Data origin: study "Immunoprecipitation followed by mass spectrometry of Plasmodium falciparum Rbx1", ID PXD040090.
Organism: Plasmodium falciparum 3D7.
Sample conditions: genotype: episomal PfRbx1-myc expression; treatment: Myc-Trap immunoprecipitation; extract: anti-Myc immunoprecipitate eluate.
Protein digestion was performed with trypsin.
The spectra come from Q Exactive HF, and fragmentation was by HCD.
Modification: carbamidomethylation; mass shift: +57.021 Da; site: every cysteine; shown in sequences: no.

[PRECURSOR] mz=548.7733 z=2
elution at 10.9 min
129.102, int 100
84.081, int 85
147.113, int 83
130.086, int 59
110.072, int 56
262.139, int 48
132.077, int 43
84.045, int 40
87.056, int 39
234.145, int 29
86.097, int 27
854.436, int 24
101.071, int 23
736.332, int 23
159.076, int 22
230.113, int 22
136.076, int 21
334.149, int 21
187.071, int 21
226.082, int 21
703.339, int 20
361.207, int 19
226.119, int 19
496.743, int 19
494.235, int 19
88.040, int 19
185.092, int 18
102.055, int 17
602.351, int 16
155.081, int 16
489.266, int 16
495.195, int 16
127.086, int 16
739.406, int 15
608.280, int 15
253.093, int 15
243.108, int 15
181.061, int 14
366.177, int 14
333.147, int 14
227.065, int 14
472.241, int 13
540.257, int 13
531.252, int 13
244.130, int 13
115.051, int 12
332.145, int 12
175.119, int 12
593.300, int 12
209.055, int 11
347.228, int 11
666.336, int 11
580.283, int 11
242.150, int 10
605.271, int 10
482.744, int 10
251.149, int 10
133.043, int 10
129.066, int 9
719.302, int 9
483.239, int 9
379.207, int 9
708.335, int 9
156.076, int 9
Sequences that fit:
#1 NQDHLQVDK (prob. 99%)
Modifications: none
Formula: C45H73N15O17
Theoretical neutral mass: 1095.5309 Da
Mass error: +1.1 ppm
Explained intensity: 62%
Protein: Uncharacterized protein (PF3D7_0704300, A0A143ZVW7)
Protein positions: 977-985
Organism: Plasmodium falciparum
Identified fragments: 84.045 (Q-NH3 immonium), 84.081 (K-NH3 immonium), 86.097 (L/I immonium), 87.056 (a1), 88.040 (D immonium), 101.071 (Q immonium), 110.072 (H immonium), 129.102 (y1-H2O), 130.086 (y1-NH3), 147.113 (y1), 226.082 (b2-NH3), 243.108 (b2), 244.130 (y2-H2O), 262.139 (y2), 361.207 (y3), 366.177 (int. DHL), 379.207 (int. HLQ), 472.241 (y4-NH3), 482.744 (y8-H2O(2+)), 483.239 (y8-NH3(2+)), 489.266 (y4), 494.235 (int. QDHL), 495.195 (b4), 540.257 (precursor-NH3(2+)), 580.283 (a5), 602.351 (y5), 608.280 (b5), 736.332 (b6), 739.406 (y6), 854.436 (y7)